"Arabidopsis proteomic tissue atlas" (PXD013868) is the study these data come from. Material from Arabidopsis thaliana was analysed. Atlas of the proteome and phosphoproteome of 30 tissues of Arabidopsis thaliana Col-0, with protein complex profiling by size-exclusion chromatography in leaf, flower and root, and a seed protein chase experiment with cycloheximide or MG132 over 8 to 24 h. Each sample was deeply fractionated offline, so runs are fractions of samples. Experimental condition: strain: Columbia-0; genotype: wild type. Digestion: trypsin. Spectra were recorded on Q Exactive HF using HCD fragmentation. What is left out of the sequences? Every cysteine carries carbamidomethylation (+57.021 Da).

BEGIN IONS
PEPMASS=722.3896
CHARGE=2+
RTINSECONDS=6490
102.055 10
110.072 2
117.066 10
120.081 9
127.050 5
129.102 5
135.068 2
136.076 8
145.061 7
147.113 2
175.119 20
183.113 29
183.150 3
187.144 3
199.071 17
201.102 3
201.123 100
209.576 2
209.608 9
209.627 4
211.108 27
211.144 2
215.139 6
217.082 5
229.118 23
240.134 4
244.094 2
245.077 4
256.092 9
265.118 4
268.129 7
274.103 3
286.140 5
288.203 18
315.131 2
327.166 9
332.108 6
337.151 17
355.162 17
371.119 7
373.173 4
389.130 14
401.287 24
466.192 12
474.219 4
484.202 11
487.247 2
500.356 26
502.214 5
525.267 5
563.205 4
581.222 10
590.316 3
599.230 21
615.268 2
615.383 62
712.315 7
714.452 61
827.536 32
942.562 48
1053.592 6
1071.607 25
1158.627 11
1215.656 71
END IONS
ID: EVGSEDLVDVLLR
Confidence: 99%
Modifications: none | Chemical formula: C62H106N16O23 | Monoisotopic mass: 1442.7617 Da | Error: +2.1 ppm | Explained intensity: 81% | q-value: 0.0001 | Precursor neutral mass: 1442.765 Da | Residues the ladder does not order: E1-V2
Labelled peaks:
175.119: y(1)
288.203: y(2)
401.287: y(3)
500.356: y(4)
615.383: y(5)
714.452: y(6)
827.536: y(7)
942.562: y(8)
1071.607: y(9)
1158.627: y(10)
1215.656: y(11)
229.118: b(2)
286.140: b(3)
373.173: b(4)
502.214: b(5)
1053.592: y(9)-H2O
211.108: b(2)-H2O
268.129: b(3)-H2O
355.162: b(4)-H2O
484.202: b(5)-H2O
599.230: b(6)-H2O
712.315: b(7)-H2O
102.055: a(1)
201.123: a(2)
474.219: a(5)
117.066: internal GS-CO
127.050: internal GS-H2O
145.061: internal GS
199.071: internal SE-H2O
217.082: internal SE
245.077: internal ED
256.092: internal GSE-H2O
274.103: internal GSE
332.108: internal SED
389.130: internal GSED